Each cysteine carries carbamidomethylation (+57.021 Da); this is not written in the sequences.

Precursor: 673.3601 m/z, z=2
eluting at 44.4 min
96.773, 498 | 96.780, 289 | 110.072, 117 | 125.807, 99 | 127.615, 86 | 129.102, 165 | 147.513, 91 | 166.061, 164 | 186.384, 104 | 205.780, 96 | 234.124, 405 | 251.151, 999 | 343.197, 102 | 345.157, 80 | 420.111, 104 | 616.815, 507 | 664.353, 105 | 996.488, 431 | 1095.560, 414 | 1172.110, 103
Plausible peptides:
#1 IHVKDEVGSFSK - good
Molecular formula: C60H96N16O19 | Monoisotopic mass: 1344.7038 Da | Precursor error: +1.4 ppm | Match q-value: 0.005
What each peak is:
m/z 251.151: b2
m/z 616.815: y11^2
m/z 996.488: y9
m/z 1095.560: y10
m/z 129.102: y1-H2O
m/z 110.072: imm(H)
m/z 664.353: precursor-H2O^2
m/z 343.197: internal VKD

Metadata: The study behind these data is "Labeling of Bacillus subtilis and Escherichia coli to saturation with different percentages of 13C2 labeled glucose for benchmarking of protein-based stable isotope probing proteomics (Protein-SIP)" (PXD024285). The study's record names Escherichia coli and Bacillus subtilis subsp. subtilis 6051-HGW. Sample details: strain: ATCC 6051; material: cells; medium: Bacillus minimal medium with glucose; treatment: glucose-2-13C labeling; dose: 0% 13C2 glucose (natural abundance). Cleavage enzyme: trypsin. How were the spectra acquired? On Q Exactive Plus, using HCD.